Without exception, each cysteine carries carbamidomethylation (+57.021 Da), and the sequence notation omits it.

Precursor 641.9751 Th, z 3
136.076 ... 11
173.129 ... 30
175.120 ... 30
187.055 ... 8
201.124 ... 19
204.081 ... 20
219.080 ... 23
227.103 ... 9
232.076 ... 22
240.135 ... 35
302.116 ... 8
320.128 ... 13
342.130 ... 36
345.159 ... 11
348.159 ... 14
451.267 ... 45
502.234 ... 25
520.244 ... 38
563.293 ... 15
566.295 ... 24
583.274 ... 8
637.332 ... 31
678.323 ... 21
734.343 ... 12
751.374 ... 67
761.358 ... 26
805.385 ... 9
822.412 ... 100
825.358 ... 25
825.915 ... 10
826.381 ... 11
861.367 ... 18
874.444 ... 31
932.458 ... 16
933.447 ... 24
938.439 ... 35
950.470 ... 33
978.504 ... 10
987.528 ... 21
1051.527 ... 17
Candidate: TVM(ox)ATPEDLQANADYIR - confident, 99%
Chemical formula: C81H130N22O30S
Calculated monoisotopic mass: 1922.9044 Da
Error: -0.5 ppm
Source protein: Biotin carboxylase (SMACR_09567, A0A8S8ZG96)
Location: 88-104
Taxon: Sordaria macrospora
Residues the ladder does not order: T1-V2, A4-T5, P6-D8, Y15-I16
Interpreted peaks: y1 = 175.120; y3 = 451.267; y4 = 566.295; y5 = 637.332; y6 = 751.374; y7 = 822.412; y8 = 950.470; b2 = 201.124; b3 = 348.159; b5 = 520.244; b8 = 861.367; y6-NH3 = 734.343; y7-NH3 = 805.385; y8-H2O = 932.458; y8-NH3 = 933.447; b5-H2O = 502.234; a2 = 173.129; int. M(ox)A = 219.080; int. PE = 227.103; int. M(ox)AT-H2O = 302.116; int. M(ox)AT = 320.128; int. PED = 342.130; int. PEDLQ = 583.274; Y immonium = 136.076

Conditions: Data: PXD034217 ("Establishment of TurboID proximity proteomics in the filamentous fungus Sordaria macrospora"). organism=Sordaria macrospora. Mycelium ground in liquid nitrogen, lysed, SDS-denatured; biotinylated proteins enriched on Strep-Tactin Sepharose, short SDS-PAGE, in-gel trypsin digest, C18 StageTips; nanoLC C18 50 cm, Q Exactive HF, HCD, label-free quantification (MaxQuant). Sample details: material: mycelium; medium: Sordaria Westergaard's medium with 50 nM biotin and 40 mg/L arginine; time: 4 days growth; treatment: biotin boost 10 µM, 30 min; extract: biotin affinity purification (Strep-Tactin). Proteins were cut into peptides with trypsin. MS/MS acquired on Q Exactive HF. The peak lists were processed by MaxQuant, which moves fragments of known charge to their 1+ m/z.